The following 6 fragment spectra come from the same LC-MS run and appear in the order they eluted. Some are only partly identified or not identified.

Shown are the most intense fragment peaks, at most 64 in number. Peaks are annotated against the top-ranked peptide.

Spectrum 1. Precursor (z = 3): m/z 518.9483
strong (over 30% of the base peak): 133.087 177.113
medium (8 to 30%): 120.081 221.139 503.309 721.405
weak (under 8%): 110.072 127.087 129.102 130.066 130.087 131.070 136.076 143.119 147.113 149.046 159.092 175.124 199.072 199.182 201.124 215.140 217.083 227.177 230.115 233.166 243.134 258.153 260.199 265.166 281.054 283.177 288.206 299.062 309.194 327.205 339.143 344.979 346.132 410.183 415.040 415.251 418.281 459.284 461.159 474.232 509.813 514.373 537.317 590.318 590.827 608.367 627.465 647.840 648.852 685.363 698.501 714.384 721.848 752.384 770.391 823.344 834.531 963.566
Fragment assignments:
537.317 y4
834.531 y7 +ILA
963.566 y8 +E
590.318 y10++ +SE
647.840 y11++ +D
233.166 a2
120.081 imm F
136.076 imm Y
Proposed sequence: IFDSEEILAGYK(me)R
ID confidence: low
Next best: n/a
Measured neutral mass: 1553.823 Da

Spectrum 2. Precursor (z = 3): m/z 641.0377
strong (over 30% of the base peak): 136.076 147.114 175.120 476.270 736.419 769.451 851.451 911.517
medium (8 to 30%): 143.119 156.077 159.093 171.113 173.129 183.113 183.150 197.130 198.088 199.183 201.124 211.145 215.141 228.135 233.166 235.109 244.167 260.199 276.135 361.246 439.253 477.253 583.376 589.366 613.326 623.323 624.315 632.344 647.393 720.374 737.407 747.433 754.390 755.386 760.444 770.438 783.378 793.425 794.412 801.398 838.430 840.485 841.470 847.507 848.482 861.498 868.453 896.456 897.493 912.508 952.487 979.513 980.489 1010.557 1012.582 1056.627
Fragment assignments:
147.114 y1 +K
244.167 y2 +P
647.393 y5 +FQK
847.507 y7 +SI
1010.557 y8 +Y
583.376 b5
769.451 b7 +AD
840.485 b8 +A
911.517 b9 +A
136.076 imm Y
Proposed sequence: K(me)VDIIADAAYSIFQKPK
ID confidence: high
Next best: n/a
Measured neutral mass: 1920.091 Da

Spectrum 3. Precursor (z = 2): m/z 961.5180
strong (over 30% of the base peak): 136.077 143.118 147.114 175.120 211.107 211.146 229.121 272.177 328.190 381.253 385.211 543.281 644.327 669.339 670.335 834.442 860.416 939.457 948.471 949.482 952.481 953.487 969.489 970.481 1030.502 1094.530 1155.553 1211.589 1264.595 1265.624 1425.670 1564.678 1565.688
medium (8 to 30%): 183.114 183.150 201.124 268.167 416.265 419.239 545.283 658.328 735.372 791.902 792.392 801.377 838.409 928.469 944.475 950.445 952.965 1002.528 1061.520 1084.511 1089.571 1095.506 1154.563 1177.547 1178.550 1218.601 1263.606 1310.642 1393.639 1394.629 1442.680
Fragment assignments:
147.114 y1 +K
543.281 y5
644.327 y6 +T
969.489 y9 +PLD
1084.511 y10 +D
1155.553 y11 +A
268.167 b2 +(cam)-IP
381.253 b3 +I
669.339 y13-H2O++
1425.670 y14-NH3
143.118 a1
Proposed sequence: (cam)-IPIVSSLADPLDTPPDSK
ID confidence: moderate
Next best: n/a
Measured neutral mass: 1921.021 Da

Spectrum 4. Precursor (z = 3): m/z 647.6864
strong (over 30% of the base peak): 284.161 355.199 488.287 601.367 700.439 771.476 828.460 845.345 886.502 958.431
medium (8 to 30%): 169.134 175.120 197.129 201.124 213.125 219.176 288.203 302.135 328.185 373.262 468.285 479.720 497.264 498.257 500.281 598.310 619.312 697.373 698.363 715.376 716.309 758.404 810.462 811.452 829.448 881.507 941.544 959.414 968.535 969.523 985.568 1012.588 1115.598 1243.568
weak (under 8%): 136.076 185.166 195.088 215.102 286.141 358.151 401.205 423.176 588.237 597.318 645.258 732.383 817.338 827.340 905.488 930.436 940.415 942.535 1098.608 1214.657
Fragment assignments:
175.120 y1 +R
881.507 y9
968.535 y10 +S
598.310 b6
697.373 b7 +V
810.462 b8 +L
Proposed sequence: AVGC(cam)LPVLC(cam)SGTAGHLLGR with an M+3 precursor
ID confidence: low
Next best: n/a
Measured neutral mass: 1940.037 Da (M+3 peak)

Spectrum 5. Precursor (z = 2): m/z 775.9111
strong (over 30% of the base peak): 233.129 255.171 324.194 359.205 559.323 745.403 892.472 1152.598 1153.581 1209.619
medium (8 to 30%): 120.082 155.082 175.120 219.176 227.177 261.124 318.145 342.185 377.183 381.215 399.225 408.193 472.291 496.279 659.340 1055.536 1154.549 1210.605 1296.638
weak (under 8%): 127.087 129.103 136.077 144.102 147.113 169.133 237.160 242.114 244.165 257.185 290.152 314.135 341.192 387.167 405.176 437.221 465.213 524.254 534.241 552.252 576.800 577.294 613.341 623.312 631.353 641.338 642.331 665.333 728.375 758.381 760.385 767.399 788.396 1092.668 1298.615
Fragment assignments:
175.120 y1 +R
359.205 y3 +PS
472.291 y4 +L
559.323 y5 +S
745.403 y6 +W
892.472 y7 +F
1055.536 y8 +Y
1152.598 y9 +P
576.800 y9++
1209.619 y10 +G
1296.638 y11 +S
255.171 b2 +(fo)-LL
399.225 b4 +SG
496.279 b5 +P
659.340 b6 +Y
341.192 y3-H2O
728.375 y6-NH3
237.160 b2-H2O
324.194 b3-H2O
381.215 b4-H2O
641.338 b6-H2O
788.396 b7-H2O
227.177 a2
767.399 p-NH3++
127.087 int GP-CO
155.082 int GP
233.129 int PY-CO
242.114 int SGP
261.124 int PY
318.145 int GPY
405.176 int SGPY
408.193 int PYF
465.213 int GPYF
120.082 imm F
136.077 imm Y
Proposed sequence: (fo)-LLSGPYFWSLPSR
ID confidence: high
Next best: n/a
Measured neutral mass: 1549.808 Da

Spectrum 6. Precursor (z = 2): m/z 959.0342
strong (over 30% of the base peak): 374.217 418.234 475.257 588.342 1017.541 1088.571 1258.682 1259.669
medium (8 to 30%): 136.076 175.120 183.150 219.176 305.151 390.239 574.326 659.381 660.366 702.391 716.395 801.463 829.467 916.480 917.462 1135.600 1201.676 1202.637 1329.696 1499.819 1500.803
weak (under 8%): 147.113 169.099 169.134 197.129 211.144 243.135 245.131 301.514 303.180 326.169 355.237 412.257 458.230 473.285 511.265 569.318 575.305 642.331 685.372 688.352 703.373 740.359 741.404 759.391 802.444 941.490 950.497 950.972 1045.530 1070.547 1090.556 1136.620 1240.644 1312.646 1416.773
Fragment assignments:
175.120 y1 +R
303.180 y2 +Q
374.217 y3 +A
473.285 y4 +V
574.326 y5 +T
702.391 y6 +Q
801.463 y7 +V
916.480 y8 +D
1017.541 y9 +T
1088.571 y10 +A
1201.676 y11 +L
1258.682 y12 +G
1329.696 y13 +A
1499.819 y15 +GL
305.151 b2 +(fo)-LY
418.234 b3 +I
475.257 b4 +G
588.342 b5 +L
659.381 b6 +A
716.395 b7 +G
685.372 y6-NH3
1070.547 y10-H2O
1240.644 y12-H2O
741.404 y15-H2O++
390.239 a3
950.497 p-NH3++
355.237 int IGLA
136.076 imm Y
Proposed sequence: (fo)-LYIGLAGLATDVQTVAQR
ID confidence: high
Next best: n/a
Measured neutral mass: 1916.054 Da

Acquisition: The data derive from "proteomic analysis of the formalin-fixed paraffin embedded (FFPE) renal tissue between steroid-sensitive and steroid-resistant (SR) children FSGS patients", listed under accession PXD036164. Taxonomy: Homo sapiens. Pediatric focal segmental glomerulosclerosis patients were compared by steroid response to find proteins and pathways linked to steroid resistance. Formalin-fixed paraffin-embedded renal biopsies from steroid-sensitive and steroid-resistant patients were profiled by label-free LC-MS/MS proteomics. The sample: material: kidney biopsy, formalin-fixed paraffin-embedded; clinical group: focal segmental glomerulosclerosis (children). The proteins underwent trypsin digestion. Spectra were recorded on Q Exactive HF using HCD fragmentation.